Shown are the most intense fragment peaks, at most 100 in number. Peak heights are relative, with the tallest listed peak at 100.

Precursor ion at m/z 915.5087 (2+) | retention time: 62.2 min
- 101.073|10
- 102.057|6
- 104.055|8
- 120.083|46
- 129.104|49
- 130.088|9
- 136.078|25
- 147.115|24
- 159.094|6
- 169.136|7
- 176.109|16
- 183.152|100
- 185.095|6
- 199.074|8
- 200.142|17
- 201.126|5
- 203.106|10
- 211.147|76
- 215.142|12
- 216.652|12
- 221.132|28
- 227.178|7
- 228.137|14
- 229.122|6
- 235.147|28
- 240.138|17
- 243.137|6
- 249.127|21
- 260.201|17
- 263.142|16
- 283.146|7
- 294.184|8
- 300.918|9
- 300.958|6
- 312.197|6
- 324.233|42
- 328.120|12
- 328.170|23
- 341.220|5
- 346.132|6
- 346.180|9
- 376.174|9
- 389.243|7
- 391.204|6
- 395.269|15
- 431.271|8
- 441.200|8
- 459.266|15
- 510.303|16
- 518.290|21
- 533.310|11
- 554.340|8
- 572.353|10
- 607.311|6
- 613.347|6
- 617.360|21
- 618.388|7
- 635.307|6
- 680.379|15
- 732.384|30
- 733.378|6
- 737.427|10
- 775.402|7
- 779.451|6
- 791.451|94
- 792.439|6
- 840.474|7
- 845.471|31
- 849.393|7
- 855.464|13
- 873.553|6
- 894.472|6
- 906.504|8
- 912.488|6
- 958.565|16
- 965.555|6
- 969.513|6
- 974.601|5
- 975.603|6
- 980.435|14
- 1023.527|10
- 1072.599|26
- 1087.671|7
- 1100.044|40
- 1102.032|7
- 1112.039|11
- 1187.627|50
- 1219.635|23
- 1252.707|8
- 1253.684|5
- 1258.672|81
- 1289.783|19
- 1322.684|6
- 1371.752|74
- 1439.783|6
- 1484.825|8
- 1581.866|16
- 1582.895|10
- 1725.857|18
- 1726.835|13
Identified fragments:
m/z 183.152: internal PI-CO
m/z 791.451: y14++
m/z 1258.672: y11+
m/z 211.147: internal PI
m/z 1371.752: y12+
m/z 1187.627: y10+
m/z 129.104: y1-H2O+
m/z 120.083: immonium F
m/z 324.233: internal PIL
m/z 845.471: y7+
m/z 732.384: y6+
m/z 221.132: a2+
m/z 1072.599: y9+
m/z 147.115: y1+
m/z 328.170: b3-H2O+
m/z 249.127: b2+
m/z 518.290: y4+
m/z 617.360: y5+
m/z 260.201: y2+
m/z 200.142: internal NL-CO
m/z 958.565: y8+
m/z 395.269: internal PILA
m/z 459.266: b4+
m/z 228.137: internal NL
m/z 215.142: internal EI-CO
m/z 572.353: b5+
m/z 130.088: y1-NH3+
m/z 346.180: b3+
m/z 1484.825: y13+
m/z 554.340: b5-H2O+
m/z 906.504: p-H2O++
m/z 294.184: internal TPI-H2O
m/z 431.271: a4+
m/z 389.243: y3+
m/z 227.178: internal IL
m/z 243.137: internal EI
m/z 312.197: internal TPI
m/z 102.057: immonium E
m/z 229.122: internal ID
m/z 341.220: internal NLI
m/z 201.126: internal ID-CO
Possible peptides:
1. FTPILADNLIDVEEIK, 0.99
Calculated monoisotopic mass: 1828.9822 Da
Intensity explained: 63%
Bond coverage: 14 of 15
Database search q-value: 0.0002
Protein: Ethanolamine ammonia-lyase reactivating factor EutA (eutA, A0AAW9JQH7)
Location: 53-68
Species: Carnobacterium maltaromaticum
Order taken from the database: F1-T2

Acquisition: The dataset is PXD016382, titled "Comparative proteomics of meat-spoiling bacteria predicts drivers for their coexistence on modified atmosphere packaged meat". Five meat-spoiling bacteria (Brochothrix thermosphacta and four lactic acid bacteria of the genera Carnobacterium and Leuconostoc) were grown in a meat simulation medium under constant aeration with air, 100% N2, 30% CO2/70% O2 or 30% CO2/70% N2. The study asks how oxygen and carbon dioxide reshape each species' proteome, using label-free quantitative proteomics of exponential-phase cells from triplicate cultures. Recorded for this sample: material: bacterial cells; medium: meat simulation medium; time: exponential growth phase. Digestion protease: trypsin. Acquired on Q Exactive HF-X with HCD.